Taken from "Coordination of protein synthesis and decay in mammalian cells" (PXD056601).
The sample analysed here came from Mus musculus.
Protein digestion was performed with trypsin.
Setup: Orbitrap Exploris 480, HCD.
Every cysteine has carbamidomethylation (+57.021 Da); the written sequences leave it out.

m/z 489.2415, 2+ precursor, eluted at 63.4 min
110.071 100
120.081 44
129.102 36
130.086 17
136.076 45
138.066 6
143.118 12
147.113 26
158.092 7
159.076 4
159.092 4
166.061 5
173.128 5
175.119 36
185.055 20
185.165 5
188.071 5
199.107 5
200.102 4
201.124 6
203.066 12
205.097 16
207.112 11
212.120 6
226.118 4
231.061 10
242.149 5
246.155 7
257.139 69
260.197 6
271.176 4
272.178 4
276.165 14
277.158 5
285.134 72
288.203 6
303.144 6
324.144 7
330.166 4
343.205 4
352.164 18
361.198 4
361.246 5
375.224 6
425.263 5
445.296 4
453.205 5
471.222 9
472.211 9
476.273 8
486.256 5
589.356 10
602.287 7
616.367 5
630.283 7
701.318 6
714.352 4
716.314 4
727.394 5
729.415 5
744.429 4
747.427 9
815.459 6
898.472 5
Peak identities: y1-H2O (129.10), y1-NH3 (130.09), y1 (147.11), a2 (203.07), b2 (231.06), y2 (260.20), y3 (361.25), y4 (476.27), y5 (589.36), y7-H2O (729.42), y7 (747.43)
Match: DDGTLDTLK, probable
PTMs: none | Formula: C40H68N10O18 | Calculated monoisotopic mass: 976.4713 Da | Precursor mass error: -2.9 ppm | Matched intensity: 18% | Backbone bonds with an ion: 6 of 8 | Taxon: Mus musculus | Observed mass: 976.468 Da